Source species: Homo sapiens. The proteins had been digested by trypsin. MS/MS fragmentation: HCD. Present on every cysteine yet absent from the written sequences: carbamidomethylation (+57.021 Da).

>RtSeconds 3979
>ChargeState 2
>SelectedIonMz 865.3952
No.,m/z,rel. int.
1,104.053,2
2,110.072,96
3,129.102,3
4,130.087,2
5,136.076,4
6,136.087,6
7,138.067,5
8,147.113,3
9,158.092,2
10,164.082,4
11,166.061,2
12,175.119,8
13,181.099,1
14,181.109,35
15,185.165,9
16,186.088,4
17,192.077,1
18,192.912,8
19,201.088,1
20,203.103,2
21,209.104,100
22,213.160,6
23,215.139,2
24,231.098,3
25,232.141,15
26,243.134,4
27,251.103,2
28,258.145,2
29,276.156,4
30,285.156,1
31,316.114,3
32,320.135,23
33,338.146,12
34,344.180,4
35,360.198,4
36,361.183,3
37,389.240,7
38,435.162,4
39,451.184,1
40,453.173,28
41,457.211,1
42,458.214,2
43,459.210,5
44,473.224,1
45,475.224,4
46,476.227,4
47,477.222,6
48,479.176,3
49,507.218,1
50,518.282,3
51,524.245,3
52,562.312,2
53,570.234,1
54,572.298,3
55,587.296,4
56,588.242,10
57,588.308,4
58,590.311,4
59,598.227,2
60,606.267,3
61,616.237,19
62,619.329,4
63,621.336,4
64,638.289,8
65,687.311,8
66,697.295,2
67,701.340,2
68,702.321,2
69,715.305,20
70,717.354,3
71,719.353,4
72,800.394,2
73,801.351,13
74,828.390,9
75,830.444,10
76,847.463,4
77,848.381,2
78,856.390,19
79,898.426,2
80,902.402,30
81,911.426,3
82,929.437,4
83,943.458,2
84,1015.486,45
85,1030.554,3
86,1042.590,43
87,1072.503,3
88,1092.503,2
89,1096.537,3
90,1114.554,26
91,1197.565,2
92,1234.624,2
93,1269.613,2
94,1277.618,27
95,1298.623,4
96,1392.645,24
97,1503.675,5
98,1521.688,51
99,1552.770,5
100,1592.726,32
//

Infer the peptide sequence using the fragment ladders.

The precursor, m/z 865.3952 with charge state 2+, has neutral mass 1728.776 Da.

y ladder, starting at 19.018 for water plus a proton, read from the C-terminus:
y1 175.119: +156.101 = R
y2 232.141: +57.022 = G
y3 361.183: +129.042 = E
y4 524.245: +163.062 = Y
y5 638.289: +114.044 = N
y6 801.351: +163.062 = Y
y7 902.402: +101.051 = T
y8 1015.486: +113.084 = L/I
y9 1114.554: +99.068 = V
y10 1277.618: +163.064 = Y
y11 1392.645: +115.027 = D
y12 1521.688: +129.043 = a gap consistent with E
y13 1592.726: +71.038 = A
The whole peptide (MH+) lies 137.06 above the last y ion, matching H

Take a proton (1.007) as the start and read the b series from the N-terminus:
b2 209.104: +208.097 = a gap, perhaps A + H
b3 338.146: +129.042 = a gap consistent with E
b4 453.173: +115.027 = D
b5 616.237: +163.064 = Y
b6 715.305: +99.068 = V
b7 828.390: +113.085 = L/I
b8 929.437: +101.047 = T
b9 1092.503: +163.066 = Y

Result: HA[129.042]DYVLTYNYEGR, incomplete where a mass is shown. Mass does not tell L from I, so L stands for either.

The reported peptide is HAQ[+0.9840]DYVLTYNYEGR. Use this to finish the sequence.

129.042: Q[+0.9840], 129.043 by calculation
The whole peptide comes to 1728.774 Da, against 1728.776 measured.

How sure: 99%
Marked peaks:
175.119  y1
232.141  y2
361.183  y3
524.245  y4
638.289  y5
801.351  y6
902.402  y7
1015.486  y8
1114.554  y9
1277.618  y10
1392.645  y11
1521.688  y12
1592.726  y13
209.104  b2
338.146  b3
453.173  b4
616.237  b5
715.305  b6
828.390  b7
929.437  b8
1092.503  b9
158.092  y1-17
507.218  y4-17
1096.537  y9-18
1503.675  y12-18
320.135  b3-18
435.162  b4-18
598.227  b5-18
697.295  b6-18
911.426  b8-18
181.109  a2
588.242  a5
687.311  a6
800.394  a7
856.390  prec-18^2
185.165  internal VL-28
201.088  internal AQ[+0.9840]
213.160  internal VL
215.139  internal LT
316.114  internal AQ[+0.9840]D
479.176  internal AQ[+0.9840]DY
110.072  immonium H
136.076  immonium Y